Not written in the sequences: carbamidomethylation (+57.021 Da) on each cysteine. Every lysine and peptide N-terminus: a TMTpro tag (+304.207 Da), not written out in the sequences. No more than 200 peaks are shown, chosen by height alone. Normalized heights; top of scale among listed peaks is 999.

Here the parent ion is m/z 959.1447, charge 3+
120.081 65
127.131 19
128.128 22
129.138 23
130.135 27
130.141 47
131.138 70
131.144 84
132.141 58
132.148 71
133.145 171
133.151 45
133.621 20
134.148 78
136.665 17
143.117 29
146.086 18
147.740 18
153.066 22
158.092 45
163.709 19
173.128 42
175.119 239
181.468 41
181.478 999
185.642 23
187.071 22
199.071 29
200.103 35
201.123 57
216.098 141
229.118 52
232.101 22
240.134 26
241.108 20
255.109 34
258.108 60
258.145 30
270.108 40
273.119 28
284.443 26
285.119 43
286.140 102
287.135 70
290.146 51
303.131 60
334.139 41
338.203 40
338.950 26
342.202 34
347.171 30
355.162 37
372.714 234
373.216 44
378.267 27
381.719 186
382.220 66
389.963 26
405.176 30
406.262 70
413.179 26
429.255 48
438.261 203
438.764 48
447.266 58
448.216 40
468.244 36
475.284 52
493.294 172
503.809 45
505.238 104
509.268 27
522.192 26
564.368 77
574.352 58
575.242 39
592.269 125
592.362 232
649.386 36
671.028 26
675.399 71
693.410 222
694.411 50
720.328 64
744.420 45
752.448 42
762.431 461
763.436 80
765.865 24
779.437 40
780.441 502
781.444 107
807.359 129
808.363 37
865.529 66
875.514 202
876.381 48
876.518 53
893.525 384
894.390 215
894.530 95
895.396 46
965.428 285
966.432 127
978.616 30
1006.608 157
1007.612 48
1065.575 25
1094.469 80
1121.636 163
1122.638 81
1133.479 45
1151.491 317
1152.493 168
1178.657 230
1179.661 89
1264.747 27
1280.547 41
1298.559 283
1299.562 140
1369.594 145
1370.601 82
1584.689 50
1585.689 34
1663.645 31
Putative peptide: TSVTSLLDGLSQAFGEASSQSGGTDR
Confidence in the match: very strong, 99%
Next best: none in contention
Molecular formula: C113[13C]7H196N32[15N]2O47 | Monoisotopic mass: 2874.4168 Da | Precursor mass error: -1.6 ppm | Matched intensity: 75% | From protein: Nesprin-1 (Syne1, Q6ZWR6) | Location: 6352-6377 | Measured neutral mass: 2874.412 Da | Order not fixed by the main ion series: S11-Q12, G23-T24
Peak assignments:
- imm F, 120.081
- tag reporter, 127.131
- tag reporter, 128.128
- tag reporter, 129.138
- tag reporter, 130.135
- tag reporter, 130.141
- tag reporter, 131.138
- tag reporter, 131.144
- tag reporter, 132.141
- tag reporter, 132.148
- tag reporter, 133.145
- tag reporter, 133.151
- tag reporter, 134.148
- y1-NH3, 158.092
- internal VT-CO, 173.128
- y1, 175.119
- internal GE, 187.071
- internal QA, 200.103
- internal VT, 201.123
- y4-NH3++, 216.098
- internal LD, 229.118
- internal GLS-H2O, 240.134
- internal GEA, 258.108
- internal GLS, 258.145
- y2-NH3, 273.119
- internal SSQ-H2O, 285.119
- internal LDG, 286.140
- internal SQA, 287.135
- y2, 290.146
- internal SSQ, 303.131
- internal FGE, 334.139
- internal LLD, 342.202
- internal QAF, 347.171
- a1, 378.267
- internal AFGE, 405.176
- b1, 406.262
- y4, 448.216
- b2-H2O, 475.284
- b2, 493.294
- y5, 505.238
- a3, 564.368
- b3-H2O, 574.352
- y6-NH3, 575.242
- y6, 592.269
- b3, 592.362
- b4-H2O, 675.399
- b4, 693.410
- b4 isotope, 694.411
- y7, 720.328
- a5, 752.448
- b5-H2O, 762.431
- b5-H2O isotope, 763.436
- b5, 780.441
- b5 isotope, 781.444
- y8, 807.359
- y8 isotope, 808.363
- a6, 865.529
- b6-H2O, 875.514
- y9-H2O, 876.381
- b6-H2O isotope, 876.518
- b6, 893.525
- y9, 894.390
- b6 isotope, 894.530
- y9 isotope, 895.396
- y10, 965.428
- y10 isotope, 966.432
- a7, 978.616
- b7, 1006.608
- b7 isotope, 1007.612
- y11, 1094.469
- b8, 1121.636
- b8 isotope, 1122.638
- y12-H2O, 1133.479
- y12, 1151.491
- y12 isotope, 1152.493
- b9, 1178.657
- b9 isotope, 1179.661
- y13-H2O, 1280.547
- y13, 1298.559
- y13 isotope, 1299.562
- y14, 1369.594
- y14 isotope, 1370.601
- y16, 1584.689
- y16 isotope, 1585.689

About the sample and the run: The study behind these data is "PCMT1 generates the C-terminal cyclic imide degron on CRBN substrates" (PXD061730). Species listed for the study: Homo sapiens and Mus musculus. Experimental condition: run type: fraction series; material: hippocampus; tmt channels: wild type and Crbn knockout mice (4 each); fraction: 4. Enzyme: trypsin. How were the spectra acquired? On Orbitrap Eclipse, using HCD.